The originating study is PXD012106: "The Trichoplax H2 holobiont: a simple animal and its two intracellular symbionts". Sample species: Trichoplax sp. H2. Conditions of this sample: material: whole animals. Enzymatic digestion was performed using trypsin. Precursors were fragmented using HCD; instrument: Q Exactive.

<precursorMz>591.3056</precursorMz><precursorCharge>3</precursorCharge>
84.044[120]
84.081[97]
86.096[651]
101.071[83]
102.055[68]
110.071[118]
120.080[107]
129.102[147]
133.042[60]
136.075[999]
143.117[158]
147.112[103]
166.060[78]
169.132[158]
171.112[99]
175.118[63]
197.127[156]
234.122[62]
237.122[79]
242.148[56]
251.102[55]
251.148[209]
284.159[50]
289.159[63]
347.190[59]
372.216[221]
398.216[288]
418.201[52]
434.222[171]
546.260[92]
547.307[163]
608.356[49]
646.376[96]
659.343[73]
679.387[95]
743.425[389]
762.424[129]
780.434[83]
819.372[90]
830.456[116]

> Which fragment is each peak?
86.096 -> imm L/I | 143.117 -> a2+ | 84.044 -> imm E-H2O | 171.112 -> b2+ | 546.260 -> y4+ | 819.372 -> y6+ | 101.071 -> imm Q | 659.343 -> y5+ | 102.055 -> imm E | 289.159 -> y2+ | 175.118 -> y1+ | 133.042 -> imm C(cam) | 242.148 -> int. AGI | 418.201 -> y3+

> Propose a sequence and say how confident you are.
VAGILEEIQC[Carbamidomethyl]LQENR
Reliability: almost certain
Likely interfering peptide: IHFPLATYSPVISAEK (3+), giving 147.112 -> y1+ | 251.148 -> b2+ | 347.190 -> y3+ | 398.216 -> b3+ | 434.222 -> y4+ | 547.307 -> y5+ | 646.376 -> y6+ | 679.387 -> b6+ | 743.425 -> y7+ | 780.434 -> b7+ | 830.456 -> y8+